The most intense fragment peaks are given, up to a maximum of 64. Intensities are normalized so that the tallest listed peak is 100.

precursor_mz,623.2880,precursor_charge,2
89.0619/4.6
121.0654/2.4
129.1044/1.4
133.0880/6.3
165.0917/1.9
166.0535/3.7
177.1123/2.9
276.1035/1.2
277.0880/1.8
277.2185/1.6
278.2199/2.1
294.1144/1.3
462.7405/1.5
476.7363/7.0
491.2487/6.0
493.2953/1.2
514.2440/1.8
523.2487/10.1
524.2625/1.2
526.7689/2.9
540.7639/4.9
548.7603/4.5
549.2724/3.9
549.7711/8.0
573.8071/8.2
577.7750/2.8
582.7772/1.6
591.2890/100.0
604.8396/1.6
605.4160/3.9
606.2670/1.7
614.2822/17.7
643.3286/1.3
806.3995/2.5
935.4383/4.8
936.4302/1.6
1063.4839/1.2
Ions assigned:
* 166.0535 = y1 +M[+15.9949]
* 294.1144 = y2 +Q
* 523.2487 = y7++
* 476.7363 = b7++
* 540.7639 = b8++ +Q
* 276.1035 = y2-H2O
* 277.0880 = y2-NH3
* 491.2487 = y7-CH4SO++
* 514.2440 = y7-H2O++
* 643.3286 = b5-NH3
* 806.3995 = b6-NH3
* 935.4383 = b7-NH3
* 591.2890 = precursor-CH4SO++
* 614.2822 = precursor-H2O++
First choice: AERRFYEQM[+15.9949] (90%)
Mods: oxidation on M9 | Chemical formula: C53H80N16O17S | Calculated mass: 1244.5608 Da | Mass error: +0.5 ppm | Explained intensity: 70% | Cleavages seen: 3 of 8

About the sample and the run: Sample organism: Homo sapiens. No protease step here; the peptides were measured undigested. Instrument: Q Exactive; fragmentation: HCD.